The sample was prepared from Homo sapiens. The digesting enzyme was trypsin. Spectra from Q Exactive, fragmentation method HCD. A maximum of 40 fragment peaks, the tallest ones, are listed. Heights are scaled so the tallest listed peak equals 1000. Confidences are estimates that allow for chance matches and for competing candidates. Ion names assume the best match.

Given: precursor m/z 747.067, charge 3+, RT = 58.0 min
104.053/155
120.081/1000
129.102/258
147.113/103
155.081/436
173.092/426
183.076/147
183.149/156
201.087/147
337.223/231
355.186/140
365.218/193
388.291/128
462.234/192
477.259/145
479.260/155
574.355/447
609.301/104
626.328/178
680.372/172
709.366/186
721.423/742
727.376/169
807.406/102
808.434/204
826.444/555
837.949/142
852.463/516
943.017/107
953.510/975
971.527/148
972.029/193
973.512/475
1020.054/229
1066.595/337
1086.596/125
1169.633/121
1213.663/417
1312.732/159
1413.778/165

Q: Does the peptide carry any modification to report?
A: No, there is none to report.

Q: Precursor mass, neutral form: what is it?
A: Result 2238.179 Da; calc: (m/z − 1.00728) × 3.

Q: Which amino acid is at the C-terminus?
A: Lysine [K].

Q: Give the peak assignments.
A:
imm(M)	104.053
imm(F)	120.081
y1-H2O	129.102
y1	147.113
internal-PG	155.081
a2	173.092
b2-H2O	183.076
b2	201.087
internal-PGPI	365.218
y3	388.291
internal-NFTV	462.234
y8++	477.259
internal-PGPIN	479.260
y5	574.355
internal-PGPINF	626.328
y18+++	680.372
y6	721.423
y14++	837.949
y7	852.463
y16++	943.017
y8	953.510
y17++	971.527
y17++ iso1	972.029
y18++	1020.054
y9	1066.595
y10	1213.663
y11	1312.732
y12	1413.778

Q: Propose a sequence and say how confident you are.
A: EAPGPINFTVFLTMFGEKLK
ID confidence: 0.99